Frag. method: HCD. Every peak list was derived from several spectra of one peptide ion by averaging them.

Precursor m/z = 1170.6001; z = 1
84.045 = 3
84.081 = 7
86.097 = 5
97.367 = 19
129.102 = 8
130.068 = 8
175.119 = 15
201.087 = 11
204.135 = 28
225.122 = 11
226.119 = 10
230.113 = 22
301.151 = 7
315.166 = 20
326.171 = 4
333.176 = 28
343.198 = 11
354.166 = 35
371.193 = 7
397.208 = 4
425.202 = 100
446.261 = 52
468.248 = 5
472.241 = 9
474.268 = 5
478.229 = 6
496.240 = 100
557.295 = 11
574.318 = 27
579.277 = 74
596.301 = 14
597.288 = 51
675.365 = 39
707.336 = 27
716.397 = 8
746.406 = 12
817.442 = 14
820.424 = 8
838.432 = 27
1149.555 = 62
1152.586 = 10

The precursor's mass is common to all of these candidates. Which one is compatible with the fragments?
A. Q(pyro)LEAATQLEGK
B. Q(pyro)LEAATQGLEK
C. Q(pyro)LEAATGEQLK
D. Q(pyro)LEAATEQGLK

A: Q(pyro)LEAATQLEGK.

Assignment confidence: near certain, 99%
Ions assigned: 425.20 (b4), 496.24 (b5), 579.28 (b6-H2O), 446.26 (y4), 597.29 (b6), 675.37 (y6), 354.17 (b3), 204.14 (y2), 333.18 (y3), 838.43 (b8), 707.34 (b7-H2O), 574.32 (y5), 230.11 (internal-TQ), 315.17 (y3-H2O), 817.44 (y8), 746.41 (y7), 557.30 (y5-NH3), 343.20 (internal-TQL), 201.09 (internal-EA), 225.12 (b2), 1152.59 (p-H2O), 472.24 (internal-TQLE), 129.10 (y1-H2O), 820.42 (b8-H2O), 84.08 (immonium K-NH3), 371.19 (internal-QLE), 301.15 (internal-ATQ), 478.23 (b5-H2O), 86.10 (immonium L/I), 468.25 (a5), 397.21 (a4), 326.17 (a3), 84.05 (a1)